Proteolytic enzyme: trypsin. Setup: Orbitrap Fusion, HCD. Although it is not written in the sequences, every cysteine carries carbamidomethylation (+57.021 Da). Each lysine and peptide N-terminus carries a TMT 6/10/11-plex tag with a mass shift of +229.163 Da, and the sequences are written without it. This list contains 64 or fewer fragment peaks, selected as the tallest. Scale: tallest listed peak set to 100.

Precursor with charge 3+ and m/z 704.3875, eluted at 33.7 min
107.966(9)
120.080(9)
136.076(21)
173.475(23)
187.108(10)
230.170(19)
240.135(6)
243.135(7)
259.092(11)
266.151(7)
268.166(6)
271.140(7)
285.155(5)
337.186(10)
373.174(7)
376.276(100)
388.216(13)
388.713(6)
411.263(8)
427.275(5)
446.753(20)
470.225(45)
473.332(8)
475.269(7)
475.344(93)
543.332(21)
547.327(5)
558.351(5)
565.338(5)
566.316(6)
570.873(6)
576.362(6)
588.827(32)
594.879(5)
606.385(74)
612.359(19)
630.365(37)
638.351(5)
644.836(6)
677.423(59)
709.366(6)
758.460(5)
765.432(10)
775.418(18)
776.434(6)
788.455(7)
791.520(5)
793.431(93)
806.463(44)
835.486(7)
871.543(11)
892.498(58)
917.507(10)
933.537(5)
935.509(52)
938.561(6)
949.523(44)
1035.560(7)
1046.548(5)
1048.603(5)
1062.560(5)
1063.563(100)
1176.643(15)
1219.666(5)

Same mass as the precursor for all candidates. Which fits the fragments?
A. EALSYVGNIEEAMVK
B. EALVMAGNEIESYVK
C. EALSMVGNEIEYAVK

Chosen: A (EALSYVGNIEEAMVK). Per candidate, the matched b and y ions number 14 for A, 3 for B and 5 for C.

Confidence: secure, 99%
Matched peaks:
Imm-Y: 136.076
intact tag: 230.170
int IE: 243.135
int EE: 259.092
int VGN: 271.140
int GNI: 285.155
y1: 376.276
y2: 475.344
b3: 543.332
y3: 606.385
b4-H2O: 612.359
b4: 630.365
y4: 677.423
a5: 765.432
b5-H2O: 775.418
y5-H2O: 788.455
b5: 793.431
y5: 806.463
b6: 892.498
y6: 935.509
b7: 949.523
b8: 1063.563
b9: 1176.643
y9: 1219.666